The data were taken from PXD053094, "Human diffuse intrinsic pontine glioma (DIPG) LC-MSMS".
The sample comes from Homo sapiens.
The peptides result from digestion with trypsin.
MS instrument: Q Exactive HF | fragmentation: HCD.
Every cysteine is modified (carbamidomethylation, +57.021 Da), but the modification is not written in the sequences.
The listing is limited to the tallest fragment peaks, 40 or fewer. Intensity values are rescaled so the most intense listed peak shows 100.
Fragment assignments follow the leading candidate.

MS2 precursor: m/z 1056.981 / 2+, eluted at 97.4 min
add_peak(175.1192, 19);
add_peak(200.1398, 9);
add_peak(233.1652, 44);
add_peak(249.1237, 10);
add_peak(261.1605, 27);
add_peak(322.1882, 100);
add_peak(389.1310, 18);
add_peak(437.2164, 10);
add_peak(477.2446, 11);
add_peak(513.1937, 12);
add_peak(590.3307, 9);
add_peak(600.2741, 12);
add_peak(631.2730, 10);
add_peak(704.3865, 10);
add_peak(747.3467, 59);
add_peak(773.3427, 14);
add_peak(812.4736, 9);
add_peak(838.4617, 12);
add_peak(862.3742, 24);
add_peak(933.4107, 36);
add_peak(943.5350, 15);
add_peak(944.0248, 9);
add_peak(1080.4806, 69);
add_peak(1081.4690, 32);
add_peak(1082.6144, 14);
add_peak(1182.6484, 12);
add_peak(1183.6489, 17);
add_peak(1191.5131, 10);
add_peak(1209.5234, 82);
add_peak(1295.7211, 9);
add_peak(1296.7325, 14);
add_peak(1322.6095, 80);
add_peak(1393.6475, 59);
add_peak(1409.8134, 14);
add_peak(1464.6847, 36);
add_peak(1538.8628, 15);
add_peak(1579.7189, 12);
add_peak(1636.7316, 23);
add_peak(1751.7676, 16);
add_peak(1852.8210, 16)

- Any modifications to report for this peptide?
  No modifications to list.

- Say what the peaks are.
  y1 175.1192
y2 322.1882
y3 437.2164
y4 600.2741
y5 747.3467
y6 862.3742
y7 933.4107
y8 1080.4806
y9 1209.5234
y10 1322.6095
y11 1393.6475
y12 1464.6847
y13 1579.7189
y14 1636.7316
y15 1751.7676
y16 1852.8210
b2 261.1605
y9-H2O 1191.5131
b6-H2O 631.2730
b8-H2O 773.3427
a2 233.1652
int FT 249.1237
int TDGD 389.1310

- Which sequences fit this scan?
    LFTDGDAALEFADFYDFR	0.99

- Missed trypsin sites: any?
  Zero missed sites.

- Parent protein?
  Cytoplasmic 60S subunit biogenesis factor ZNF622 (ZNF622, Q969S3), residues 333 to 350.

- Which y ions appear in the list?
  y1, y2, y3, y4, y5, y6, y7, y8, y9, y10, y11, y12, y13, y14, y15 and y16.